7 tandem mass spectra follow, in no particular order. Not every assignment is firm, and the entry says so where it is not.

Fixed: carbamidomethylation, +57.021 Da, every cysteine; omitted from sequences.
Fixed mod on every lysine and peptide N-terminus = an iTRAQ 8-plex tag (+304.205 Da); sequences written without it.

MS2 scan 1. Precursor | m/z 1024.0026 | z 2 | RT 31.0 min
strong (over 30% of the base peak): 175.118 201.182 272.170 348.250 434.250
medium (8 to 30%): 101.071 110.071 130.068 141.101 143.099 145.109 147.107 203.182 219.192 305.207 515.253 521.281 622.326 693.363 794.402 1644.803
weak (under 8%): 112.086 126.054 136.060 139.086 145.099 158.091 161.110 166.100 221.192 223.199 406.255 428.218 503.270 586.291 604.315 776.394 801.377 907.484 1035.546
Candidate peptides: {"ESTATIQTSGLQSS[+79.9663]PR": "very likely, 90%", "ESTATIQTSGLQS[+79.9663]SPR": "long shot, 5%"}
These differ only in where the modification sits.
Backbone bonds with an ion: 9 of 15
Measured neutral mass: 2045.991 Da
Order not fixed by the main ion series: T8-S14
Fragment assignments, taking the likeliest candidate: y1 = 175.118, y2 = 272.170, b1 = 434.250, b2 = 521.281, b3 = 622.326, b4 = 693.363, b5 = 794.402, b6 = 907.484, b7 = 1035.546, y1-NH3 = 158.091, y4-H3PO4 = 428.218, b2-H2O = 503.270, b3-H2O = 604.315, b5-H2O = 776.394, a1 = 406.255, Q immonium = 101.071, R-NH3 immonium = 112.086, intact tag = 305.207

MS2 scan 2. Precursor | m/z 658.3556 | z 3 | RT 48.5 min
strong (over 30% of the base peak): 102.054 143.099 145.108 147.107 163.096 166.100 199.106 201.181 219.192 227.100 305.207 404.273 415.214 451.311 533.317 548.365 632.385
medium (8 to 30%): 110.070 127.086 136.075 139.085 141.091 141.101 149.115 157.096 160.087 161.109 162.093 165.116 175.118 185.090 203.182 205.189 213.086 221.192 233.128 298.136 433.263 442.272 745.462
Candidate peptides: {"VEVLET[+79.9663]GTPDPK": "toss-up, 45%", "VEVLETGT[+79.9663]PDPK": "toss-up, 45%"}
These differ only in where the modification sits.
Measured neutral mass: 1972.045 Da
Fragment assignments, taking the likeliest candidate: y1 = 451.311, y2 = 548.365, b1 = 404.273, b2 = 533.317, b3 = 632.385, b4 = 745.462, E immonium = 102.054, intact tag = 305.207

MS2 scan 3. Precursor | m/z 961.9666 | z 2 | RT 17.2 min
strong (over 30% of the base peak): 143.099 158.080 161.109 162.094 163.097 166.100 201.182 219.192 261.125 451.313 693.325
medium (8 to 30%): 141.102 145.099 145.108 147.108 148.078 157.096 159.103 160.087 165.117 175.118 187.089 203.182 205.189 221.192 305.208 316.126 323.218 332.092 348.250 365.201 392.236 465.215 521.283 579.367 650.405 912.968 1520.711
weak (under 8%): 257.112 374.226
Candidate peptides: {"SEGDQS[+79.9663]GVEAGAK": "very likely, 90%"}
Backbone bonds with an ion: 6 of 12
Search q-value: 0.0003
Protein: LD30155p (lost, Q9VN21)
Taxon: Drosophila melanogaster
Measured neutral mass: 1921.919 Da
Order not fixed by the main ion series: G3-D4, Q5-E9, G11-A12
Fragment assignments: y1 = 451.313, y3 = 579.367, y4 = 650.405, b1 = 392.236, b2 = 521.283, b4 = 693.325, p-H3PO4²⁺ = 912.968, intact tag = 305.208

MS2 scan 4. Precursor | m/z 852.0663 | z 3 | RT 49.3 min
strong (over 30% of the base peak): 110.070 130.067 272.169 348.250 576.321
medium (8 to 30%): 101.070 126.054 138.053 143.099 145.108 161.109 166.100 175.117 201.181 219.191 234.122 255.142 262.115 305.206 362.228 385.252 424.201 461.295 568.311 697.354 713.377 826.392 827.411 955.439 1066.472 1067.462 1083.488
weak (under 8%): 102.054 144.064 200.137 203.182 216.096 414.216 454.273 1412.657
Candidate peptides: {"GVDHNFATNLQEEENS[+79.9663]LPR": "near certain, 99%"}
Backbone bonds with an ion: 8 of 18
Measured neutral mass: 2553.177 Da
Order not fixed by the main ion series: F6-S16
Fragment assignments: y1 = 175.117, y2 = 272.169, y3 = 385.252, b1 = 362.228, b2 = 461.295, b3 = 576.321, b4 = 713.377, b5 = 827.411, b5²⁺ = 414.216, y2-NH3 = 255.142, y4-H3PO4 = 454.273, y5-H3PO4 = 568.311, y6-H3PO4 = 697.354, y7-H3PO4 = 826.392, y8-H3PO4 = 955.439, y9-H3PO4 = 1083.488, TN internal = 216.096, NF-CO internal = 234.122, NF internal = 262.115, Q immonium = 101.070, E immonium = 102.054, H immonium = 110.070

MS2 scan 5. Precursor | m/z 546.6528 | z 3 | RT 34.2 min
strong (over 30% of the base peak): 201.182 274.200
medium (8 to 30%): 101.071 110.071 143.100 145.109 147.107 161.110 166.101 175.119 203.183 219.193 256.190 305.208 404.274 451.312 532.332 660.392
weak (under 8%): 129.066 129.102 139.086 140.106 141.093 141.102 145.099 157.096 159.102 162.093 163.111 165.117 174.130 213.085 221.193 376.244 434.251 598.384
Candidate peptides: {"VQQPAPDFK": "very likely, 90%"}
Backbone bonds with an ion: 5 of 8
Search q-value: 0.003
Protein: Thioredoxin-dependent peroxide reductase, mitochondrial (Prx3, Q9VEJ0)
Taxon: Drosophila melanogaster
Measured neutral mass: 1636.937 Da
Order not fixed by the main ion series: P4-D7
Fragment assignments: y1 = 451.312, y2 = 598.384, b1 = 404.274, b2 = 532.332, b3 = 660.392, Q immonium = 101.071, intact tag = 305.208

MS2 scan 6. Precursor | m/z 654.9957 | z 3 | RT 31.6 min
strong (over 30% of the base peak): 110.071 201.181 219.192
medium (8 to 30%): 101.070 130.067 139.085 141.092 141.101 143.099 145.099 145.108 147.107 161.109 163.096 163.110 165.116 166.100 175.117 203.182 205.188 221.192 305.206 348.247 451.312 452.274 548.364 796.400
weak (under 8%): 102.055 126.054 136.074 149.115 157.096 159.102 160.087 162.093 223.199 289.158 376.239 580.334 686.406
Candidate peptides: {"FQTDHIDSS[+79.9663]PK": "toss-up, 60%", "FQTDHIDS[+79.9663]SPK": "long shot, 35%"}
These differ only in where the modification sits.
Protein: Protein meiotic P26 (mei-P26, M9PH32)
Taxon: Drosophila melanogaster
Measured neutral mass: 1961.965 Da
Fragment assignments, taking the likeliest candidate: y1 = 451.312, y2 = 548.364, b1 = 452.274, b2 = 580.334, b4 = 796.400, Q immonium = 101.070, H immonium = 110.071, intact tag = 305.206

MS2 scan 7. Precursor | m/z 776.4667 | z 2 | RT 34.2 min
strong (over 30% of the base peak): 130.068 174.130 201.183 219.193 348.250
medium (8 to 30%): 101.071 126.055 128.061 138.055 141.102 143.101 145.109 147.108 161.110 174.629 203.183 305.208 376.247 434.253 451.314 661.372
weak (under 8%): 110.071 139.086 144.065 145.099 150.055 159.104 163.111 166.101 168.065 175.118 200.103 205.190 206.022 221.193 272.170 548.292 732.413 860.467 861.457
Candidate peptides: {"ENLAQIQK": "very likely, 90%"}
Backbone bonds with an ion: 6 of 7
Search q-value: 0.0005
Protein: General odorant-binding protein 99a (Obp99a, Q9VAJ4)
Taxon: Drosophila melanogaster
Measured neutral mass: 1550.919 Da
Order not fixed by the main ion series: I6-Q7
Fragment assignments: y1 = 451.314, b1 = 434.253, b2 = 548.292, b3 = 661.372, b4 = 732.413, b5 = 860.467, Q immonium = 101.071, intact tag = 305.208

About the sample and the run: Material from Drosophila melanogaster was analysed. The study asks how Wolbachia (wMel) infection changes the phosphoproteome of the male reproductive system of Drosophila melanogaster, in relation to spermatogenesis. Male reproductive systems from Wolbachia-infected flies and uninfected (Wolbachia-free) flies were compared in three biological replicates each using iTRAQ labelling and phosphopeptide enrichment. Conditions of this sample: material: male reproductive system (testis, accessory gland, ejaculatory duct, ejaculatory bulb); extract: TiO2 phosphopeptide enrichment; mixed conditions: Wolbachia wMel-infected and uninfected males, 3 replicates each. The protein sample was treated with trypsin for digestion. Spectra were acquired by HCD fragmentation; the instrument was Q Exactive HF.